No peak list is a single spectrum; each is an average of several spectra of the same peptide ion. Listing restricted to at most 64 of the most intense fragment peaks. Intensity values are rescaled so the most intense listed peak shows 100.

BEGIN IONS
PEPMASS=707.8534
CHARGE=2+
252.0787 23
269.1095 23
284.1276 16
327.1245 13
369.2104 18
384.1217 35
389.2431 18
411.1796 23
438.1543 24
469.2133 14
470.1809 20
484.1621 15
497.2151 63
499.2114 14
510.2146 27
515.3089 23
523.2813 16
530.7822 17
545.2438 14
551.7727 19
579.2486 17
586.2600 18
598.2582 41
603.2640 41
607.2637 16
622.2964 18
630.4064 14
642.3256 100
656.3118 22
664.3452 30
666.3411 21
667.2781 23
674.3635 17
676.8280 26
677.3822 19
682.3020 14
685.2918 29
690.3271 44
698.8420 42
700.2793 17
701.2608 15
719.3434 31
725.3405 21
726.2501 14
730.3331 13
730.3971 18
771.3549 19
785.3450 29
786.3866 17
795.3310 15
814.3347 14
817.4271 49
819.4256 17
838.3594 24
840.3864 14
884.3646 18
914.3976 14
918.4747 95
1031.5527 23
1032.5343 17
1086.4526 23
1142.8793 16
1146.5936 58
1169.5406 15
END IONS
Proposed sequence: MHDITSGASPTAVK (prob. 0.99)
Modified residues: none; Molecular formula: C59H99N17O21S
Peak identities:
269.1095  b2
369.2104  int. PTAV
384.1217  b3
469.2133  a4
497.2151  b4
499.2114  b10²⁺
515.3089  y5
598.2582  b5
642.3256  y13²⁺
667.2781  b6-H2O
685.2918  b6
698.8420  precursor-H2O²⁺
730.3971  y8
795.3310  b8-H2O
817.4271  y9
918.4747  y10
1031.5527  y11
1146.5936  y12
1169.5406  b12

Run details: Source species: Zea mays. Acquired with CID fragmentation.